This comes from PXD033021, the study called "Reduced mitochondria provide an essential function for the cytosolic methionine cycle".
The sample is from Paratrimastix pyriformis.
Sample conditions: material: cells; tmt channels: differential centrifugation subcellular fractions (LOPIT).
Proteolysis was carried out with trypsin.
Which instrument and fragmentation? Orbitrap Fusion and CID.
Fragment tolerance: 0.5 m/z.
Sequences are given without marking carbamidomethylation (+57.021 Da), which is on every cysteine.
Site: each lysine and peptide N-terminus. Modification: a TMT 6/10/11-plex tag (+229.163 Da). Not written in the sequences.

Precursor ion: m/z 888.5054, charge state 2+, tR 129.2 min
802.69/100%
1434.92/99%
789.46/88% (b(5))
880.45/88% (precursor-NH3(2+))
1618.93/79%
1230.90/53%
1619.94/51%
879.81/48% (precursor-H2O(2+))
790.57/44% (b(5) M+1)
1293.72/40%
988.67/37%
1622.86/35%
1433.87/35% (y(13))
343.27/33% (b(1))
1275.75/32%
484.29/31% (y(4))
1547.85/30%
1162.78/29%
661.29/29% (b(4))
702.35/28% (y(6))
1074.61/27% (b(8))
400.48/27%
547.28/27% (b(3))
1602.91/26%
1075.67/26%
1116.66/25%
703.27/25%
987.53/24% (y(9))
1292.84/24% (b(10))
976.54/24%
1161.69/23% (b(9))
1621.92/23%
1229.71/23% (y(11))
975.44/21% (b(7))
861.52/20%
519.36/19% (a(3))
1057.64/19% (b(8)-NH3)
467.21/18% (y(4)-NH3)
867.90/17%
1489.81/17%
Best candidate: LGFNQVSVSMPVLR (prob. 99%)
Modifications: only the fixed ones; Chemical formula: C77[13C]4H135N20[15N]O21S; Theoretical neutral mass: 1774.9967 Da; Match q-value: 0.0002; Taxon: Paratrimastix pyriformis; Precursor neutral mass: 1774.996 Da; Order not shown by the fragments: G2-F3, V6-S7, P11-R14